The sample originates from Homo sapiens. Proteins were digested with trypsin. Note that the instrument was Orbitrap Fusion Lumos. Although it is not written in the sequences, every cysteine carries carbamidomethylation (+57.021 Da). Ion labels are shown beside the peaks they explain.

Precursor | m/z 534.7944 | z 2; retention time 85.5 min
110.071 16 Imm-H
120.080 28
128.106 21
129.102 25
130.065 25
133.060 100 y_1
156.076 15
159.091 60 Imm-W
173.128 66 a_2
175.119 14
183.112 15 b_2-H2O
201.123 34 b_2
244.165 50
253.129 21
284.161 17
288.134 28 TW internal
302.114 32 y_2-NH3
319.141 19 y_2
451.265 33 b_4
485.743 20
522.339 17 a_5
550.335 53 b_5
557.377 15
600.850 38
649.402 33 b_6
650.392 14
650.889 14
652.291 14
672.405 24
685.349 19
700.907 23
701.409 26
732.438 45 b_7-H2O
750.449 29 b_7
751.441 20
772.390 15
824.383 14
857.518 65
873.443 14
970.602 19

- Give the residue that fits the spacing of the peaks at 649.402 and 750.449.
  Spacing 101.047 -> threonine (T), residue mass 101.048.

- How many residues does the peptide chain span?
  A total of 9 residues.

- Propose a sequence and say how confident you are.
  LSIHVVTWN
Est. probability: 99%
Other possibilities: none in contention

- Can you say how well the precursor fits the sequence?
  We calculate m/z 534.7955, so the error is -2.0 ppm.

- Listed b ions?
  b2, b4, b5, b6 and b7.